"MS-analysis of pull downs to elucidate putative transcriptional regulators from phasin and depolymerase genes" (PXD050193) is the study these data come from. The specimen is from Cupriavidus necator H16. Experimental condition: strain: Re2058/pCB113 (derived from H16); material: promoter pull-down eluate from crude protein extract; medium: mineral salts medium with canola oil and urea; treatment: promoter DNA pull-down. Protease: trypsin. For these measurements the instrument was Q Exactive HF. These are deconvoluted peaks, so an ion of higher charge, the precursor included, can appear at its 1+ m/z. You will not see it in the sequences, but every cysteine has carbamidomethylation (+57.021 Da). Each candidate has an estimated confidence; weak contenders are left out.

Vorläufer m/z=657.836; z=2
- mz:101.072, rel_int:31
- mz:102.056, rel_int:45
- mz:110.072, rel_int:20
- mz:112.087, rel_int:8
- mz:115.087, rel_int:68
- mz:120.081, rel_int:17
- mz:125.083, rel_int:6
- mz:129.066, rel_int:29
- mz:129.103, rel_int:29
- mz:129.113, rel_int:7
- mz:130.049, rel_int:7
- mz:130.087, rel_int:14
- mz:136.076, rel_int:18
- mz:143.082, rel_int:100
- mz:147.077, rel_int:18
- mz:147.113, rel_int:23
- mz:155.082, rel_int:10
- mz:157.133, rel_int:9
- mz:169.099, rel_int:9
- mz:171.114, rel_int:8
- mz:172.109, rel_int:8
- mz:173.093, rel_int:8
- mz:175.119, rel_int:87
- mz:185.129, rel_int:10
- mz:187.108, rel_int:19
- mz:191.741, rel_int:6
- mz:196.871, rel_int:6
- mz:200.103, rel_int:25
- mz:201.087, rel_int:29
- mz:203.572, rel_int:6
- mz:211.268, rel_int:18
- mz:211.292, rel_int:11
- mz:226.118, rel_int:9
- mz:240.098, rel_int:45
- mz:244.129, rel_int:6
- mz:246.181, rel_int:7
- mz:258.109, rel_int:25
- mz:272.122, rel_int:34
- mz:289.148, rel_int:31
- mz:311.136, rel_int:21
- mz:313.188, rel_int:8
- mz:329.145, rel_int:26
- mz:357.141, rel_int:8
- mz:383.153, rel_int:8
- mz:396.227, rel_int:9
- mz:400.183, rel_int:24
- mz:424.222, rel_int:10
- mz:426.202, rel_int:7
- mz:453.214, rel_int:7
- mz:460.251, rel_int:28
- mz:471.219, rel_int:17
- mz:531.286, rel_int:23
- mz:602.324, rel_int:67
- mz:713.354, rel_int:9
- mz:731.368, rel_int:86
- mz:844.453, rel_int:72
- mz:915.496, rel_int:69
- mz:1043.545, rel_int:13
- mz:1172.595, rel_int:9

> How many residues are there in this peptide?
Residues: 13.

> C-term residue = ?
Arginine (R).

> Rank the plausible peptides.
AAEQAIEAAGIDR, 99%

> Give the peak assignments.
y1 +R 175.119, y4 +GID 460.251, y5 +A 531.286, y6 +A 602.324, y7 +E 731.368, y8 +I 844.453, y9 +A 915.496, y10 +Q 1043.545, y11 +E 1172.595, b2 +AA 143.082, b3 +E 272.122, b4 +Q 400.183, b5 +A 471.219, b7 +IE 713.354, b4-NH3 383.153, b5-H2O 453.214, a2 115.087, a3 244.129, internal-AG 129.066, internal-AI-CO 157.133, internal-GI 171.114, internal-QA-CO 172.109, internal-AE-CO 173.093, internal-AI 185.129, internal-QA 200.103, internal-AE 201.087, internal-EQ-H2O 240.098, internal-EQ 258.109, internal-AEQ-H2O 311.136, internal-QAI 313.188, internal-AEQ 329.145, imm Q 101.072, imm E 102.056, imm R-NH3 112.087, imm R 129.113

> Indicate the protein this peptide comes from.
Beta-ketoacyl-[acyl-carrier-protein] synthase III (fabH, Q0K8L9), residues 65 to 77.

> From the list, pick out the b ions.
b2, b3, b4, b5 and b7.

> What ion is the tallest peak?
The peak at m/z 143.082 is b2: the first 2 residues (AA), charge 1+.